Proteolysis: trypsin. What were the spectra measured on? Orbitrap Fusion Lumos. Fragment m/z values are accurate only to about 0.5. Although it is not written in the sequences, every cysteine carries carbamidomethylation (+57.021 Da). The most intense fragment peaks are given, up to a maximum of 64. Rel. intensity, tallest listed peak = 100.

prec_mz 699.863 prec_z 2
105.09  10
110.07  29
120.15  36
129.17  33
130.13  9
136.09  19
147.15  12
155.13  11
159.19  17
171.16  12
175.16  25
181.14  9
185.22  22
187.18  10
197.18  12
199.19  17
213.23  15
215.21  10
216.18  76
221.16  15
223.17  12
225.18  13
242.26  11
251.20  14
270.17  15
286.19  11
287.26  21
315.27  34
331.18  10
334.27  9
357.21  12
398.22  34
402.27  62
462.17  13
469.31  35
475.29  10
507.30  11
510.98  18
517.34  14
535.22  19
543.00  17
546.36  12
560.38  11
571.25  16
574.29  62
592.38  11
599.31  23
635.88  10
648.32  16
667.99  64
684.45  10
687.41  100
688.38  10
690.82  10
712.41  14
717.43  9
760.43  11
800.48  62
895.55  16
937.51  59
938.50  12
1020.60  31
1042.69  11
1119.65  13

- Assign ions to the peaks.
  {"imm. H": 110.07, "y1": 175.16, "b2-NH3": 199.19, "b2": 216.18, "y3-NH3": 286.19, "a3": 287.26, "b3": 315.27, "y4": 402.27, "b4": 462.17, "y9++": 469.31, "y5": 517.34, "y10++": 543.00, "a5": 571.25, "y6": 574.29, "y11++": 592.38, "b5": 599.31, "y7": 687.41, "y7 isotope": 688.38, "p-H2O++": 690.82, "b6": 712.41, "y8": 800.48, "y9": 937.51, "y9 isotope": 938.50}

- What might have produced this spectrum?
  SQVM(+15.99)HIIGDVAGR
Match probability: 99%
Alternatives: none found